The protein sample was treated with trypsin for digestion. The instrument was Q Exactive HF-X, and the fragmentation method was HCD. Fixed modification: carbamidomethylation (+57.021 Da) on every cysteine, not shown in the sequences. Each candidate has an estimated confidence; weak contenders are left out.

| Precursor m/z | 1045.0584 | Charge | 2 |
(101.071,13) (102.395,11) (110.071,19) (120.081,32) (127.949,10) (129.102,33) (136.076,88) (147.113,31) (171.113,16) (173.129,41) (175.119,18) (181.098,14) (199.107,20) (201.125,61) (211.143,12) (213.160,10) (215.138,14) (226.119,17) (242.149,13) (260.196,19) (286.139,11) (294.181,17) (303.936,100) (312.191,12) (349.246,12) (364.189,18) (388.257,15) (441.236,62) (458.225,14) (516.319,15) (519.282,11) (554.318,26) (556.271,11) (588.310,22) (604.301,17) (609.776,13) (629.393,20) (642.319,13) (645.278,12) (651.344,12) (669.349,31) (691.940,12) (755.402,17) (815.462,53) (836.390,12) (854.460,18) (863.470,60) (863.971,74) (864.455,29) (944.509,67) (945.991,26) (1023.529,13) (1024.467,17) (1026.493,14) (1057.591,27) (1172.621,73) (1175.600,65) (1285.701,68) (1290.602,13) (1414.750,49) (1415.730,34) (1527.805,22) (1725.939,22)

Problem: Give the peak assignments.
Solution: y1 (147.113), y2 (260.196), y3 (388.257), y4 (516.319), y5 (629.393), y7 (815.462), y8 (944.509), y9 (1057.591), y10 (1172.621), y11 (1285.701), y12 (1414.750), y15 (1725.939), y15 2+ (863.470), b2 (201.125), b3 (364.189), y1-H2O (129.102), y13-H2O 2+ (755.402), y15-H2O 2+ (854.460), a2 (173.129), int. PT-CO (171.113), int. PT-H2O (181.098), int. PT (199.107), int. TL (215.138), int. LQ (242.149), int. PTL-H2O (294.181), int. PTL (312.191), int. PTLE (441.236), int. PTLEI (554.318), int. PTLEID (669.349), imm Q (101.071), imm Y (136.076), y15 2+ M+1 (863.971)

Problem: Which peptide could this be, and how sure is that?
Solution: SIYPTLEIDIEGELQQLK
Conf.: 99%
Other contenders: -

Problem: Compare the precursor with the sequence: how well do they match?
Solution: The calculated value is m/z 1045.0568, and the resulting error is +1.5 ppm.